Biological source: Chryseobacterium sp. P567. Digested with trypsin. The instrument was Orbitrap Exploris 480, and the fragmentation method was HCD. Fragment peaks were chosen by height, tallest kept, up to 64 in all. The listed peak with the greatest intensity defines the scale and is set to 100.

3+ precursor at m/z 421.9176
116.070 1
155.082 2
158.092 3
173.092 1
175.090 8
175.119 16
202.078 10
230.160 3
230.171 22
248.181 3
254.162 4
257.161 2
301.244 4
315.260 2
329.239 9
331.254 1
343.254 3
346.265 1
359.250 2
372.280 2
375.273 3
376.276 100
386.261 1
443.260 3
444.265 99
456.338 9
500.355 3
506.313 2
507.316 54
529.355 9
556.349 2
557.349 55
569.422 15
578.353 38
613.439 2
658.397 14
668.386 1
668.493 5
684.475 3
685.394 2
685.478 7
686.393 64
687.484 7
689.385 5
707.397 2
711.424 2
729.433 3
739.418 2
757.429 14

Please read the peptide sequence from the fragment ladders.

The precursor at m/z 421.9176, charge 3+, has a neutral mass of 1262.731 Da.

y series, read from the C-terminus, starting from water plus a proton (19.018):
y1 376.276: +357.258 = K(+229.16)
y2 507.316: +131.040 = M
y3 578.353: +71.037 = A
y4 707.397: +129.044 = E
Last y ion to whole peptide (MH+): 556.34 = a stretch of undetermined residues

For the b series, read from the N-terminus and start from a proton (1.007):
b1 329.239: +328.232 = V with the terminal +229.16
b2 444.265: +115.026 = D
b3 557.349: +113.084 = L/I
b4 686.393: +129.044 = E
b5 757.429: +71.036 = A
From the final b ion to the full peptide (MH+, water subtracted): 488.30 = a gap that could be K(+229.16) + M

[TMT6plex]-VDLEAMK[TMT6plex] matches; calculated mass 1262.731 Da. Caveat: nothing in these steps tells L from I.

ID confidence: very high, 98%
Peak assignments: 376.276: y1, 507.316: y2, 254.162: y2++, 578.353: y3, 707.397: y4, 329.239: b1, 444.265: b2, 557.349: b3, 686.393: b4, 757.429: b5, 359.250: y1-NH3, 689.385: y4-H2O, 668.386: b4-H2O, 739.418: b5-H2O, 301.244: a1, 529.355: a3, 658.397: a4, 729.433: a5, 230.171: intact tag